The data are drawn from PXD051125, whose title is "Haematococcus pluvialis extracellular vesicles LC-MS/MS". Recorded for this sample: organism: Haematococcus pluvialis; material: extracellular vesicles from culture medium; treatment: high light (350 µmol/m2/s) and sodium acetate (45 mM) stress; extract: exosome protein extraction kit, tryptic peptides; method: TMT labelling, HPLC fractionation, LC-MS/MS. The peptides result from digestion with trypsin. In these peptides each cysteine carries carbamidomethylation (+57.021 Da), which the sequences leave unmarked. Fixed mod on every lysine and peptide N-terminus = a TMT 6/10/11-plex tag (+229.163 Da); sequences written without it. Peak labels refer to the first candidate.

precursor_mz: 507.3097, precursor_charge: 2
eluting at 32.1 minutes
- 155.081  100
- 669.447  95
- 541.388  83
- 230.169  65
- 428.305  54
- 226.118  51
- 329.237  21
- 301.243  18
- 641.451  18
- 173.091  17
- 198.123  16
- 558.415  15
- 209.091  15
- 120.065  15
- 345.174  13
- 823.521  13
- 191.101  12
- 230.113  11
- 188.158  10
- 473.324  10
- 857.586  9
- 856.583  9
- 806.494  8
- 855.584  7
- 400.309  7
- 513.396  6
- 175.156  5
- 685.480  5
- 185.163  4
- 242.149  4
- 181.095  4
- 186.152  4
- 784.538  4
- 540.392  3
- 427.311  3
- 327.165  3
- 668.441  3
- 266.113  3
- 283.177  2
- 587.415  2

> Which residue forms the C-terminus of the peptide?
T, that is, threonine.

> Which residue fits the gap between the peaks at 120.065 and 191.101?
The match is alanine (A): gap 71.036, residue mass 71.037.

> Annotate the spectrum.
120.065 -> y1 +T | 191.101 -> y2 +A | 345.174 -> y4 +PG | 329.237 -> b1 +V | 428.305 -> b2 +V | 541.388 -> b3 +L | 669.447 -> b4 +Q | 823.521 -> b6 +PG | 173.091 -> y2-H2O | 230.113 -> y3-H2O | 327.165 -> y4-H2O | 806.494 -> b6-NH3 | 301.243 -> a1 | 400.309 -> a2 | 513.396 -> a3 | 641.451 -> a4 | 155.081 -> int. PG | 198.123 -> int. QP-CO | 226.118 -> int. QP | 242.149 -> int. LQ | 230.169 -> cleaved tag

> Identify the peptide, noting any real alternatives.
VVLQPGAT
Certainty: secure, 99%

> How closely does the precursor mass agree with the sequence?
The calculated m/z comes out at 507.3133, for an error of -7.0 ppm.

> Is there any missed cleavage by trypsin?
No missed cleavages.